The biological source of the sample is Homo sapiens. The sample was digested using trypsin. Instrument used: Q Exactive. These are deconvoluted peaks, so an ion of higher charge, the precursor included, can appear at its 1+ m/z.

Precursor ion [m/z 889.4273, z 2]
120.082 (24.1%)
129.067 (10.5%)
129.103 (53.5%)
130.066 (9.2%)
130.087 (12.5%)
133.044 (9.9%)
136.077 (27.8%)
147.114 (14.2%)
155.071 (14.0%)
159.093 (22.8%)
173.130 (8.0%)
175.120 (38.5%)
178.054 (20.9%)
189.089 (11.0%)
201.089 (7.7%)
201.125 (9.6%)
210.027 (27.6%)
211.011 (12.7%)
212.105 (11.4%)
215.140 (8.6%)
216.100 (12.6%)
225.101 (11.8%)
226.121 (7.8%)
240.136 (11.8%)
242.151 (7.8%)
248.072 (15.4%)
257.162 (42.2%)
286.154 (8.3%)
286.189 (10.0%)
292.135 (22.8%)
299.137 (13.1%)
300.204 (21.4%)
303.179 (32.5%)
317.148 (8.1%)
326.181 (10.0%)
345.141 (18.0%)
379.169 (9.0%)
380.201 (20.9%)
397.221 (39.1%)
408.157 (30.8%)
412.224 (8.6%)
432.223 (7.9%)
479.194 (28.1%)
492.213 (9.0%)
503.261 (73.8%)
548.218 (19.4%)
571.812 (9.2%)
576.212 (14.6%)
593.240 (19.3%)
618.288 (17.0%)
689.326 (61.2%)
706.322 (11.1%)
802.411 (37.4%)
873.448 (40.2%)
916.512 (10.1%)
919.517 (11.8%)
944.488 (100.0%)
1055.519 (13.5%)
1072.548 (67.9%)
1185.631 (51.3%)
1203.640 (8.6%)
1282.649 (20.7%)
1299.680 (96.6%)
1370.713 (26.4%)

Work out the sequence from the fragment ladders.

With a charge of 2+, the precursor at m/z 889.4273 amounts to 1776.840 Da as a neutral molecule.

y-ion ladder, read starting at the C-terminus, from H2O plus a proton (19.018):
y1 175.120: +156.102 = R
y2 303.179: +128.059 = Q
y3 432.223: +129.044 = E
y4 503.261: +71.038 = A
y5 618.288: +115.027 = D
y6 689.326: +71.038 = A
y7 802.411: +113.085 = L/I
y8 873.448: +71.037 = A
y9 944.488: +71.040 = A
y10 1072.548: +128.060 = Q
y11 1185.631: +113.083 = L/I
y12 1299.680: +114.049 = N
y13 1370.713: +71.033 = A
The whole peptide (MH+) lies 407.13 above the last y ion, matching a stretch that the mass alone does not identify

b ladder, read from the N-terminal end, beginning with a proton (1.007):
b2 257.162: +256.155 = a gap that fits K + Q (order open)
b3 408.157: +150.995 = C(+47.98)
b4 479.194: +71.037 = A
b5 593.240: +114.046 = N
b6 706.322: +113.082 = L/I

Sequence with mass gaps: (256.155 Da)C[Trioxidation]ANLQAALADAEQR. Leu and Ile weigh the same, so both are written L.

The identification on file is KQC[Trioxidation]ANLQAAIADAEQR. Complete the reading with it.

256.155 = KQ (calculated 256.154)
Total: 1776.842 Da calculated, 1776.840 Da from the precursor.

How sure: 0.90
Annotated peaks:
175.120  y1
201.089  internal AE
240.136  b2-NH3
242.151  internal LQ
257.162  b2
286.154  y2-NH3
303.179  y2
408.157  b3
432.223  y3
479.194  b4
503.261  y4
576.212  b5-NH3
593.240  b5
618.288  y5
689.326  y6
706.322  b6
802.411  y7
873.448  y8
944.488  y9
1055.519  y10-NH3
1072.548  y10
1185.631  y11
1282.649  y12-NH3
1299.680  y12
1370.713  y13